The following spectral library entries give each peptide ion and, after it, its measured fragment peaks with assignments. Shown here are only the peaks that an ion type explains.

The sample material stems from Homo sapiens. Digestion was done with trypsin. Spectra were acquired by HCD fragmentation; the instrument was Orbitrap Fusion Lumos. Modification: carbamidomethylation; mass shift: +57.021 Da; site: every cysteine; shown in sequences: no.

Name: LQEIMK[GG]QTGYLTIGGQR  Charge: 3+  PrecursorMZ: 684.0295
  (225.123, 26) (b2-NH3)
  (242.150, 74) (b2)
  (360.201, 27) (y3)
  (371.192, 40) (b3)
  (417.220, 84) (y4)
  (530.303, 51) (y5)
  (631.353, 100) (y6)
  (744.435, 71) (y7)
  (907.506, 38) (y8)
  (964.527, 54) (y9)
  (1065.567, 72) (y10)
  (1193.623, 38) (y11)
Estimated confidence: confident

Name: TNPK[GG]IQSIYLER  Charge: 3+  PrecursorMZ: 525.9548
  (136.075, 27) (imm(Y))
  (175.118, 23) (y1)
  (199.071, 17) (b2-NH3)
  (216.098, 43) (b2)
  (295.139, 14) (b3-H2O)
  (417.245, 31) (y3)
  (453.281, 13) (internal PK[GG]I)
  (490.264, 19) (b8-NH3²⁺)
  (580.309, 99) (y4)
  (668.369, 23) (b5)
  (672.370, 13) (y10-NH3²⁺)
  (680.883, 100) (y10²⁺)
  (693.395, 18) (y5)
  (780.428, 57) (y6)
  (908.478, 13) (y7)
  (1021.560, 27) (y8)
Estimated confidence: confident